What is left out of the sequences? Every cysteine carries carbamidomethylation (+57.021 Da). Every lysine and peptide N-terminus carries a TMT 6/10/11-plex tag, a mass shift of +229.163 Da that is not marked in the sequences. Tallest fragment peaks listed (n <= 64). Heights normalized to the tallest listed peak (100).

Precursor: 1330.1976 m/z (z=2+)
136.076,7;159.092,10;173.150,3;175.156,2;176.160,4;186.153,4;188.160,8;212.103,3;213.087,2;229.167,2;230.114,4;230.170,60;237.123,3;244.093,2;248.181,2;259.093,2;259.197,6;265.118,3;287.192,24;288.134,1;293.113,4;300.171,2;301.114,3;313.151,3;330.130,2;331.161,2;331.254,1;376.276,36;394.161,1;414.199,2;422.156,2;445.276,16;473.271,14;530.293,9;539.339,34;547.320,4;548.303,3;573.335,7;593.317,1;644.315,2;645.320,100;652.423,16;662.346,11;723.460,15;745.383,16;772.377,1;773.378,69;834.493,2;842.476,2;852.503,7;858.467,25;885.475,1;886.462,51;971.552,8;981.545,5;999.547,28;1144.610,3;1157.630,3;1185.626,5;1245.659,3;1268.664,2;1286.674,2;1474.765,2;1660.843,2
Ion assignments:
136.076 imm. Y
159.092 imm. W
212.103 int(TQ-H2O)
230.114 int(TQ)
230.170 tag ion
237.123 int(TY-CO)
244.093 int(DQ)
259.093 int(EE)
259.197 a1
265.118 int(TY)
287.192 b1
288.134 int(WT)
293.113 int(YE)
300.171 int(IW)
301.114 int(GDQ)
313.151 int(TQT-H2O)
330.130 int(EEA)
331.161 int(TQT)
376.276 y1
394.161 int(TYE)
414.199 int(GDQL)
422.156 int(YEE)
445.276 a2
473.271 b2
530.293 b3
539.339 y2
645.320 b4
652.423 y3
723.460 y4
745.383 a5
773.378 b5
834.493 y5-H2O
852.503 y5
858.467 a6
886.462 b6
971.552 a7
981.545 y6
999.547 b7
1144.610 y7
1157.630 a8
1185.626 b8
1245.659 y8
1268.664 b9-H2O
1286.674 b9
1474.765 y10
1660.843 y11
First choice: GWGDQLIWTQTYEEALYK (0.99)
Mods: only the fixed ones | Formula: C119[13C]8H185N25[15N]2O35 | Calculated mass: 2658.3735 Da | Mass error: +2.7 ppm | Explained intensity: 91% | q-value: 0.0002 | Protein: Anterior gradient protein 2 homolog (AGR2, O95994) | Residues: 47-64 | Order taken from the database: none

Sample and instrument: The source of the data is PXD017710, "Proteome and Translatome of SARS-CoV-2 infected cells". Derived from Homo sapiens. Sample details: run type: fraction series; material: cells; fraction: 5. Proteins were proteolysed with trypsin. Fragment spectra were generated by HCD and measured on Q Exactive HF.